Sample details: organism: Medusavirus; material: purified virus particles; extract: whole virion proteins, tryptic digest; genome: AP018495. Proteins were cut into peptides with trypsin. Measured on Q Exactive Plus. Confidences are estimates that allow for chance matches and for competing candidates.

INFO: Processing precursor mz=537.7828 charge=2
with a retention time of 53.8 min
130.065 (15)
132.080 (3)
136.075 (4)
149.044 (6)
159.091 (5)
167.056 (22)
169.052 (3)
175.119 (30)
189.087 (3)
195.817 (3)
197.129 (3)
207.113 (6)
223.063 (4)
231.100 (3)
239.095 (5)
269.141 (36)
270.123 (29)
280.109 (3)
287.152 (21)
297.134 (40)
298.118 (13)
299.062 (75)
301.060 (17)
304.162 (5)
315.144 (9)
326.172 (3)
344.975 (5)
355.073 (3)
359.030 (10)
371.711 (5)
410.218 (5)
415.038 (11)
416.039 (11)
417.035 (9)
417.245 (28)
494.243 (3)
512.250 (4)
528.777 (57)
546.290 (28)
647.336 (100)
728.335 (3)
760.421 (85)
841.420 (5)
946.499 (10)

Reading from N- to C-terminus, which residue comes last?
Arginine, i.e. R.

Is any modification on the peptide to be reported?
The answer is no.

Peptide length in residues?
Peptide length = 8 residues.

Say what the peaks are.
175.12  y1
304.16  y2
417.25  y3
546.29  y4
647.34  y5
760.42  y6
946.50  y7
315.14  b2
371.71  y6-18(2+)
297.13  b2-18
298.12  b2-17
410.22  b3-18
512.25  b4-17
287.15  a2
528.78  parent-18(2+)
231.10  int TE
159.09  imm W

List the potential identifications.
QWLTEIER (0.99)